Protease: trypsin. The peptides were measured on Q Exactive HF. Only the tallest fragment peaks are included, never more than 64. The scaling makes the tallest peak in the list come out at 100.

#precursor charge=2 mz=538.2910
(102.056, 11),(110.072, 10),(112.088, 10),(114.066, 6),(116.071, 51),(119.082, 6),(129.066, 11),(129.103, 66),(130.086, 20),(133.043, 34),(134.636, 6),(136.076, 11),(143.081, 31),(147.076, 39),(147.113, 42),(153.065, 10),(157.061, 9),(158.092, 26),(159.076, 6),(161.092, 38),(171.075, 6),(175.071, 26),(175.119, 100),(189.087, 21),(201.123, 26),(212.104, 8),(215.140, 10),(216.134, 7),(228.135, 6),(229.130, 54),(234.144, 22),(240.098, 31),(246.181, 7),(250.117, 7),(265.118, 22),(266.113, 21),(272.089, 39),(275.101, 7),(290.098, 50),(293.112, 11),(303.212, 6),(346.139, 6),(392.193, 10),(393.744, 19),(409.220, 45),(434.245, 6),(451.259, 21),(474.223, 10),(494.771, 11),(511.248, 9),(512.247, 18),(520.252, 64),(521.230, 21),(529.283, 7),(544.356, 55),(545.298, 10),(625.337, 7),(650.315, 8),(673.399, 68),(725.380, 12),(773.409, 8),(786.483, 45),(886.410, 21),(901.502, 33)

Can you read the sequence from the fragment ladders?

Charge 2+ and m/z 538.2910 put the neutral mass of the precursor at 1074.567 Da.

y series read C-terminus first; origin at water plus a proton (19.018):
y1 147.113: +128.095 = K
y2 303.212: +156.099 = R
y4 544.356: +241.144 = tentatively L/I + Q, order unknown
y5 673.399: +129.043 = E
y6 786.483: +113.084 = L/I
y7 901.502: +115.019 = D
End of the y ladder to MH+: 174.07 = tentatively S + S

The b ladder begins at 1.007 (a proton) and is read from the N-terminus:
b2 175.071: +174.064 = tentatively S + S
b3 290.098: +115.027 = D

What the steps support is {174.064}DLE{241.144}RK; they leave the rest open. Mass does not tell L from I, so L stands for either.

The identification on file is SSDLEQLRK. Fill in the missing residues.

174.064 Da is SS, whose residues add up to 174.064.
241.144 Da is QL, whose residues add up to 241.143.
Total: 1074.567 Da calculated, 1074.567 Da from the precursor.

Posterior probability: 0.99
Peak assignments: 673.399 (y5); 129.103 (y1-H2O); 544.356 (y4); 290.098 (b3); 786.483 (y6); 147.113 (y1); 147.076 (a2); 272.089 (b3-H2O); 901.502 (y7); 175.071 (b2); 451.259 (y7(2+)); 130.086 (y1-NH3); 393.744 (y6(2+)); 102.056 (imm. E); 494.771 (y8(2+)); 112.088 (imm. R-NH3); 157.061 (b2-H2O); 529.283 (parent-H2O(2+)); 303.212 (y2)